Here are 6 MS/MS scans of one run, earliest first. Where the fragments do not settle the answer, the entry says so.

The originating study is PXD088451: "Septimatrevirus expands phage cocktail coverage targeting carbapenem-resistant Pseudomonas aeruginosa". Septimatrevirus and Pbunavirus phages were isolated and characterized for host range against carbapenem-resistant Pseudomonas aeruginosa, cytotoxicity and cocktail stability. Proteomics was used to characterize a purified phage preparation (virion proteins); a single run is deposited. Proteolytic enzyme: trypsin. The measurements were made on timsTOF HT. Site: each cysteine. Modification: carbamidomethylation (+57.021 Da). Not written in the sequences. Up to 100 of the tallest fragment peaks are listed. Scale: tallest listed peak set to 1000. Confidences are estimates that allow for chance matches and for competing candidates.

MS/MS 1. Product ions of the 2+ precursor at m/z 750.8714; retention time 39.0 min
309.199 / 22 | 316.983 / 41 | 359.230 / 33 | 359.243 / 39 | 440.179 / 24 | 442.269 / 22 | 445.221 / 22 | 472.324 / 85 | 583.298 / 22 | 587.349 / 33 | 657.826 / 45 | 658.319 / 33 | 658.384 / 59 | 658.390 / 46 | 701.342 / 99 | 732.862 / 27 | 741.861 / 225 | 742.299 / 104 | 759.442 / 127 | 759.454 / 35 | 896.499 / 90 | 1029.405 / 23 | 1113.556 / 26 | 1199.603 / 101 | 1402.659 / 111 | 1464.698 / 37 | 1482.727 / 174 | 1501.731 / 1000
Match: VSDSSEHTADIAIR (99%)
Molecular formula: C61H101N19O25
Matched intensity: 38%
Peaks accounted for: y3 = 359.24 | y4 = 472.32 | y5 = 587.35 | y12^2 = 657.83 | y6 = 658.39 | y13^2 = 701.34 | precursor-H2O^2 = 741.86 | b7 = 742.30 | y7 = 759.44 | y8 = 896.50 | b10 = 1029.41 | y11 = 1199.60

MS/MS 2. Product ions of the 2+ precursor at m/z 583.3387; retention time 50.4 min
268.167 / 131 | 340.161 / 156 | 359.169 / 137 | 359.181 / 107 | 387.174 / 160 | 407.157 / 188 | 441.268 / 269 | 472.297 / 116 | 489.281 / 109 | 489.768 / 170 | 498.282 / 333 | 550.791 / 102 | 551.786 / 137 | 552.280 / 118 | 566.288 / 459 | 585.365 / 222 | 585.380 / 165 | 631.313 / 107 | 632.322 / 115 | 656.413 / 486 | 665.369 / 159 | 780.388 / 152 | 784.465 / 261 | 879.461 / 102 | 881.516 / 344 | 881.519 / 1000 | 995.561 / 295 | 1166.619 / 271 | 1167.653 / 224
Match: AVNPQAITVPR (99%)
Molecular formula: C51H88N16O15
Matched intensity: 52%
Peaks accounted for: internal-NPQ = 340.16 | y8^2 = 441.27 | y4 = 472.30 | y9-H2O^2 = 489.28 | y9-NH3^2 = 489.77 | y9^2 = 498.28 | y5 = 585.37 | y6 = 656.41 | y7 = 784.47 | y8 = 881.52 | y9 = 995.56

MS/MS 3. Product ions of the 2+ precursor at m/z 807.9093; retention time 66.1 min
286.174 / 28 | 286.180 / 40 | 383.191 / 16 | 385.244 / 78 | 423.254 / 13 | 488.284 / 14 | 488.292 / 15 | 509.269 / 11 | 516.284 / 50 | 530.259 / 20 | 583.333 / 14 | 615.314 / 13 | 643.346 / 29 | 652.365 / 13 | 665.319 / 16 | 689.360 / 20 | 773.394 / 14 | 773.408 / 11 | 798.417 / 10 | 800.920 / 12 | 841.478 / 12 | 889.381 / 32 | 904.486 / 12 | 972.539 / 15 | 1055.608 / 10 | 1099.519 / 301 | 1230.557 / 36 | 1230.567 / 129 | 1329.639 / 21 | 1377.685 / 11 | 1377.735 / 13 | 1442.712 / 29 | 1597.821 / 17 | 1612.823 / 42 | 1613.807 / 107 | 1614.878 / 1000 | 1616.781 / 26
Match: TAIVMPICNEDVPR (90%)
Molecular formula: C68H115N19O22S2
Matched intensity: 27%
Peaks accounted for: b3 = 286.17 | b4 = 385.24 | a5 = 488.29 | b5 = 516.28 | y5 = 615.31 | y11^2 = 665.32 | y7 = 889.38 | y9 = 1099.52 | y10 = 1230.56 | y11 = 1329.64 | y12 = 1442.71

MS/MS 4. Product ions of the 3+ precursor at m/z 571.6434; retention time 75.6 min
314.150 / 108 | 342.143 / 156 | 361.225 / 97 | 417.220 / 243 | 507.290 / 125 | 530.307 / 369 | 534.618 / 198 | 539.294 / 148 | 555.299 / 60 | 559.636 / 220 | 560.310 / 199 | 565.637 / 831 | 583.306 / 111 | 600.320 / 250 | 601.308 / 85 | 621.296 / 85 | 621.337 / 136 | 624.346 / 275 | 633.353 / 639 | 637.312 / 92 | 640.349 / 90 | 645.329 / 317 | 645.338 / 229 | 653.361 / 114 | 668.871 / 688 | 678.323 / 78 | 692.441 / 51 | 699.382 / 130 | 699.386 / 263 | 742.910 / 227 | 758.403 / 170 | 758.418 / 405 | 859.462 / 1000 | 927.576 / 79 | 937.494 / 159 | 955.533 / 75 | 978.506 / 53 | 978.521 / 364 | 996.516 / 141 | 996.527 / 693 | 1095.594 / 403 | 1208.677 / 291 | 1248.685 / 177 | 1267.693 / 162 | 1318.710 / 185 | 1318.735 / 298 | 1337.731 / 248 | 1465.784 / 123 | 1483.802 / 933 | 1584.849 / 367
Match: QTFAGLVHTLDLGGQR (99%)
Molecular formula: C75H121N23O23
Matched intensity: 68%
Peaks accounted for: y4 = 417.22 | y5 = 530.31 | y10-H2O^2 = 539.29 | precursor-H2O^3 = 565.64 | b11-H2O^2 = 583.31 | b6-H2O = 600.32 | y12-H2O^2 = 624.35 | y12^2 = 633.35 | y6 = 645.33 | y13^2 = 668.87 | b7-H2O = 699.38 | y7 = 758.42 | y8 = 859.46 | b9-H2O = 937.49 | y9-H2O = 978.51 | y9 = 996.53 | y10 = 1095.59 | y11 = 1208.68 | y12-NH3 = 1248.69 | y13-H2O = 1318.71 | y14-H2O = 1465.78 | y14 = 1483.80 | y15 = 1584.85

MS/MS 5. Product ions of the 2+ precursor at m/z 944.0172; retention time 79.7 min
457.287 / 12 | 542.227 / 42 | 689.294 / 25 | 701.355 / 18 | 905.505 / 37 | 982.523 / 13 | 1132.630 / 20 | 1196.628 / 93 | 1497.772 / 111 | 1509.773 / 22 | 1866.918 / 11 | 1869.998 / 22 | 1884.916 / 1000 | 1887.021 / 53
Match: ADLVENLNISTSQTLLR (60%)
Peaks accounted for: y8 = 905.51 | b9 = 982.52 | y10 = 1132.63 | precursor = 1887.02

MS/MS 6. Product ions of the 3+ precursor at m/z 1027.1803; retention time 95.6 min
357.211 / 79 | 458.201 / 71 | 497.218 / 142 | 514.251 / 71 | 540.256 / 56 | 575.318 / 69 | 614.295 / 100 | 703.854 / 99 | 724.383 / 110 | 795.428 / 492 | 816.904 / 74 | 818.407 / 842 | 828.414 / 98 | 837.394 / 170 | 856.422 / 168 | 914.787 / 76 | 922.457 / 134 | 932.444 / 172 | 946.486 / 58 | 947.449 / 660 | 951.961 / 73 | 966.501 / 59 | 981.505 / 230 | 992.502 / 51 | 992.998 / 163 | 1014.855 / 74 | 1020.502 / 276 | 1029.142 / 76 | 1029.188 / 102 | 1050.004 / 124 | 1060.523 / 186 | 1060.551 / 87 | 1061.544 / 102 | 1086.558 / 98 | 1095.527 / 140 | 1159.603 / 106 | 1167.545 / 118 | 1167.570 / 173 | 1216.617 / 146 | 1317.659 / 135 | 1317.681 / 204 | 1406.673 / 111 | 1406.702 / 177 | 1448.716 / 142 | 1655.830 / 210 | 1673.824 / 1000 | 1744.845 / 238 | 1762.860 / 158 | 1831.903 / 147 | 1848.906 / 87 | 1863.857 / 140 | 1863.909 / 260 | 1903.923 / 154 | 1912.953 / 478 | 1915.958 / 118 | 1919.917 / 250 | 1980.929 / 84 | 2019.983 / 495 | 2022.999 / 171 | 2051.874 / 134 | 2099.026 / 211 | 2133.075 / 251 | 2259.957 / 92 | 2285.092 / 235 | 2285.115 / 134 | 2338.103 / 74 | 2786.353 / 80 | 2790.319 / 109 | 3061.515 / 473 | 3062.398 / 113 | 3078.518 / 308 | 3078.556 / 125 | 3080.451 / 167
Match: TSPIDPLAWDAPAAPQMTGVLEPNDTLMK (99%)
Molecular formula: C136H215N33O44S2
Matched intensity: 58%
Peaks accounted for: b5 = 514.25 | internal-PQMTGV = 614.30 | b7 = 724.38 | b8 = 795.43 | y7 = 818.41 | y15-H2O^2 = 828.41 | y8 = 947.45 | b9 = 981.51 | y19^2 = 992.50 | y20^2 = 1050.00 | y9 = 1060.52 | y10 = 1159.60 | b11 = 1167.57 | y11 = 1216.62 | b13-H2O = 1317.66 | y12 = 1317.68 | b14 = 1406.70 | y13 = 1448.72 | y15-H2O = 1655.83 | y15 = 1673.82 | y16 = 1744.85 | b17 = 1762.86 | b18 = 1863.91 | b19-NH3 = 1903.92 | y18 = 1912.95 | b20 = 2019.98 | y20 = 2099.03 | b21 = 2133.08 | y21 = 2285.09 | y22-H2O = 2338.10